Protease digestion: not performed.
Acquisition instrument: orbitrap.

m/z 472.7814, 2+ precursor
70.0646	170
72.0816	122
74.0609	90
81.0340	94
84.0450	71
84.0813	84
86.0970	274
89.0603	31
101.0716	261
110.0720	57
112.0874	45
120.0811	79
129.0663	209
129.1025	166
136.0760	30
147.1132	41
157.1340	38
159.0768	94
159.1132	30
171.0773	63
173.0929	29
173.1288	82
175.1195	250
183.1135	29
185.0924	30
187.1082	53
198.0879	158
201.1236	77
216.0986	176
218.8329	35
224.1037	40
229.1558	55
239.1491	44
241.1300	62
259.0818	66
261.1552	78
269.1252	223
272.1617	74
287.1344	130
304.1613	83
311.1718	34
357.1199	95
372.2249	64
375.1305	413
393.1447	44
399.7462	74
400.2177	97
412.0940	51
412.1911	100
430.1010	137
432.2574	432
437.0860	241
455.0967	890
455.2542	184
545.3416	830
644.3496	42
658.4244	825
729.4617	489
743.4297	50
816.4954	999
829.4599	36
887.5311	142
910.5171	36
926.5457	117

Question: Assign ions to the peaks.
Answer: [(175.1195, "y(1) +R"), (304.1613, "y(2) +E"), (432.2574, "y(3) +K"), (545.3416, "y(4) +I"), (658.4244, "y(5) +L"), (729.4617, "y(6) +A"), (816.4954, "y(7) +S"), (887.5311, "y(8) +A"), (129.0663, "b(2) +GA"), (216.0986, "b(3) +S"), (287.1344, "b(4) +A"), (400.2177, "b(5) +L"), (399.7462, "y(7)-H2O++"), (198.0879, "b(3)-H2O"), (269.1252, "b(4)-H2O"), (101.0716, "a(2)"), (372.2249, "a(5)"), (159.0768, "internal AS"), (272.1617, "internal SAL"), (84.0450, "imm E-H2O"), (84.0813, "imm K-NH3"), (86.0970, "imm L/I"), (112.0874, "imm R-NH3")]

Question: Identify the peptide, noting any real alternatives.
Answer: GASALIKER
Confidence: 0.99